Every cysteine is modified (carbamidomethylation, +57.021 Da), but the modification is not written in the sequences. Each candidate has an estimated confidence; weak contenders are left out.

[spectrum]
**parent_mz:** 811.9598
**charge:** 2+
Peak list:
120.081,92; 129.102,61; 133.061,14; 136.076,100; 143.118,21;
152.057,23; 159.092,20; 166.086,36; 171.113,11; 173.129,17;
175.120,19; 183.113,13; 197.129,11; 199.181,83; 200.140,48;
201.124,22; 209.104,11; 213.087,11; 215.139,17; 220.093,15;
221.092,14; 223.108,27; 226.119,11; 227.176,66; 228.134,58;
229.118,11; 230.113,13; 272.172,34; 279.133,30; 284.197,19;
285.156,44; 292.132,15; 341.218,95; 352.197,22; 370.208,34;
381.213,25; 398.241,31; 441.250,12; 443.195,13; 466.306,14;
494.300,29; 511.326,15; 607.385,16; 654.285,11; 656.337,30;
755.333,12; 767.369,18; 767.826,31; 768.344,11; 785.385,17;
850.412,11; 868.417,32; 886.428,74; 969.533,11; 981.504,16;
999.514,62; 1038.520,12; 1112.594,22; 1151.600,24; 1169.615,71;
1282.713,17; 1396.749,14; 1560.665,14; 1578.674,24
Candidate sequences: {"LLNLGLITESQAHTL": "99%"}
PTMs: none
Explained intensity: 57%
Cleavages seen: 10 of 14
Taxon: Mus musculus
Observed mass: 1621.905 Da
Termini: one end was not made by the enzyme
Residues whose order the peaks leave open: S10-Q11, H13-L15
Peak identities: 341.218 b3 | 199.181 a2 | 886.428 y8 | 1169.615 y11 | 227.176 b2 | 999.514 y9 | 228.134 internal LN | 200.140 internal LN-CO | 285.156 internal NLG | 370.208 y3 | 868.417 y8-H2O | 398.241 internal LNLG | 656.337 y6 | 494.300 b5-NH3 | 1151.600 y11-H2O | 352.197 y3-H2O | 1112.594 y10 | 143.118 internal LG-CO | 284.197 internal LGL | 767.369 y7-H2O | 215.139 y2-H2O | 785.385 y7 | 1282.713 y12 | 607.385 b6-NH3 | 981.504 y9-H2O | 511.326 b5 | 1396.749 y13 | 441.250 y4 | 768.344 y7-NH3 | 209.104 internal AH | 171.113 internal LG

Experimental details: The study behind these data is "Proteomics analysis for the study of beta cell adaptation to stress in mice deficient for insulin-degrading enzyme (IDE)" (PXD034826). The sample was taken from Mus musculus. Recorded for this sample: strain: NOD; material: pancreatic islets. Protein digestion was performed with trypsin. Acquisition was done on timsTOF. These are deconvoluted peaks, so an ion of higher charge, the precursor included, can appear at its 1+ m/z.